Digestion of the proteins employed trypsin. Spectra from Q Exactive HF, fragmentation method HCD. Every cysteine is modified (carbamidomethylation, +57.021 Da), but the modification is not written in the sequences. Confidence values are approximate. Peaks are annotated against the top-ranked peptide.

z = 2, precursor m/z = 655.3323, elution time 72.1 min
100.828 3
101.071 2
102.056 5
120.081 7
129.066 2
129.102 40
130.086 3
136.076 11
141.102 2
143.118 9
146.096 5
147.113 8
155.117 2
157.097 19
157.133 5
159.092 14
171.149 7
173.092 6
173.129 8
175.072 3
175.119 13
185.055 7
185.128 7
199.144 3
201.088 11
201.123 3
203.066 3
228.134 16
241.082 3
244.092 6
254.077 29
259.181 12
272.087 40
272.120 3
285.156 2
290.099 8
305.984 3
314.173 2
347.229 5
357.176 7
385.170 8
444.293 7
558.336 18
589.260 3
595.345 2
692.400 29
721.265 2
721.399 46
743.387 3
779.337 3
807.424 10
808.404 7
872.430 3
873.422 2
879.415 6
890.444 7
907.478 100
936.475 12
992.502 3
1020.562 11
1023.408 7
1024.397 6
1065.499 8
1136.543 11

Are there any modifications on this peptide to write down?
None.

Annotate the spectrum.
y1 175.119
y4 444.293
y5 558.336
y6 721.399
y7 907.478
y8 1020.562
b2 203.066
b3 290.099
b5 589.260
y7-NH3 890.444
b2-H2O 185.055
b3-H2O 272.087
b4-H2O 385.170
a2 175.072
VV-CO internal 171.149
SI-CO internal 173.129
VV internal 199.144
SI internal 201.123
NAV internal 285.156
Imm-Y 136.076
Imm-W 159.092

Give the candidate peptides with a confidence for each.
DSSIWYNAVVR - almost certain, 99%

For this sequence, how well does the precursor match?
m/z (calc) = 655.3304; error = +2.9 ppm.

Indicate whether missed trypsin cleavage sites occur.
None present.

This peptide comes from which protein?
Acyltransferase (CD630_27480, Q183I2), residues 33 to 43.

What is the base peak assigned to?
m/z 907.478 is due to y7, that is, the last 7 residues (WYNAVVR), charge 1+.